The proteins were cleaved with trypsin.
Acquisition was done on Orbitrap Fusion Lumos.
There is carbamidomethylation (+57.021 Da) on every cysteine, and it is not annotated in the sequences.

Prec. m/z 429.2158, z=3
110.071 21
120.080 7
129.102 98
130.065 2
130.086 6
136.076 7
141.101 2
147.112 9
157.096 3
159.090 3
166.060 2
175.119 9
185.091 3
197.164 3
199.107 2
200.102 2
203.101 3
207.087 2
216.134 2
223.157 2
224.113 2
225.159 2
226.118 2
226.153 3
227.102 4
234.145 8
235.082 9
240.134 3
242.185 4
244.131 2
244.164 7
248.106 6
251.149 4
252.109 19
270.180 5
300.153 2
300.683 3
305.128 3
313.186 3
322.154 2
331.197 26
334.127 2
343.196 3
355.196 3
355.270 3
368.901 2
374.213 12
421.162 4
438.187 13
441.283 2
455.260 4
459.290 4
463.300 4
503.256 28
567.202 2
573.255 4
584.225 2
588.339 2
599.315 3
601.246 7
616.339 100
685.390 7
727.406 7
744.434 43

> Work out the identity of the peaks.
110.071 immonium H
129.102 y1-H2O
130.086 y1-NH3
136.076 immonium Y
147.112 y1
157.096 y3-H2O++
159.090 immonium W
216.134 y2-H2O
224.113 a2
234.145 y2
235.082 b2-NH3
252.109 b2
313.186 y3-H2O
331.197 y3
343.196 y6++
355.196 internal PEK
421.162 b3-NH3
438.187 b3
441.283 y4-H2O
459.290 y4
573.255 a4
584.225 b4-NH3
588.339 y5
601.246 b4
685.390 y6

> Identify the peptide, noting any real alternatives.
* NHWYPEKPSK [almost certain]

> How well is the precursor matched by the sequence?
With a calculated m/z of 429.2157, the error comes to +0.3 ppm.

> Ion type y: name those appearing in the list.
y1, y2, y3, y4, y5 and y6.